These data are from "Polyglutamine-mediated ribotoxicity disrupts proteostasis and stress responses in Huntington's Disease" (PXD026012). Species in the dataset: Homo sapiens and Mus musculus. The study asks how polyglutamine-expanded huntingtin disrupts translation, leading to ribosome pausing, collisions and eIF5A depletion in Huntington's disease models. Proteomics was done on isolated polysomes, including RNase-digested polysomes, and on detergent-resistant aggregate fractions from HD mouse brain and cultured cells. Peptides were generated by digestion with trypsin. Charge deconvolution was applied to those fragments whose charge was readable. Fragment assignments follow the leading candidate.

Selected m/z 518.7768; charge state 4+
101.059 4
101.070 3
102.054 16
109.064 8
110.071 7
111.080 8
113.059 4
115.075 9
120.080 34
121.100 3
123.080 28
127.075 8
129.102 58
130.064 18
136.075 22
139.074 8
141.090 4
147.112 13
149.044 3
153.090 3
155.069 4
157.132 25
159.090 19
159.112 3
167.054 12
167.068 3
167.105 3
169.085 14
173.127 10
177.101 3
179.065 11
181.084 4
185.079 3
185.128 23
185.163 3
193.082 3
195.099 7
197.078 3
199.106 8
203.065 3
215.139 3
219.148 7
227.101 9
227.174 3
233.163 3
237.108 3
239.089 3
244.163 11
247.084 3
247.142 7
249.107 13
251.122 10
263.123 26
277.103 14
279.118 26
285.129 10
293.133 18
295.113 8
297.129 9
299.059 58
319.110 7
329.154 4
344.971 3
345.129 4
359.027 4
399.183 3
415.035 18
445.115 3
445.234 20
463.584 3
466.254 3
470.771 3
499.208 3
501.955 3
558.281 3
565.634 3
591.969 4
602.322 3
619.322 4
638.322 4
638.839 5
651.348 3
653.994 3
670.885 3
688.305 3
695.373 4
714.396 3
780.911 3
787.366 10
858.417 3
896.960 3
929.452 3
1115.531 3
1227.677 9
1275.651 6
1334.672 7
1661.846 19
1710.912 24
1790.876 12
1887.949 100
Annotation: [(101.070, "imm(Q)"), (102.054, "imm(E)"), (120.080, "imm(F)"), (129.102, "y1-H2O"), (136.075, "imm(Y)"), (147.112, "y1"), (157.132, "a2"), (159.090, "imm(W)"), (185.128, "b2"), (399.183, "int. APET"), (558.281, "y8 2+"), (695.373, "y5"), (780.911, "y12 2+"), (858.417, "y6"), (929.452, "y7"), (1115.531, "y8"), (1661.846, "y13"), (1790.876, "y14"), (1887.949, "y15")]
Peptide matches:
#1 IAPETAVKFWAYEQYKK - 90%
Elemental formula: C100H146N22O26
Theoretical neutral mass: 2071.0779 Da
Precursor mass error: +0.1 ppm
Explained intensity: 37%
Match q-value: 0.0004
Precursor neutral mass: 2071.078 Da
Order not shown by the fragments: I1-A2, A6-F9, E13-K16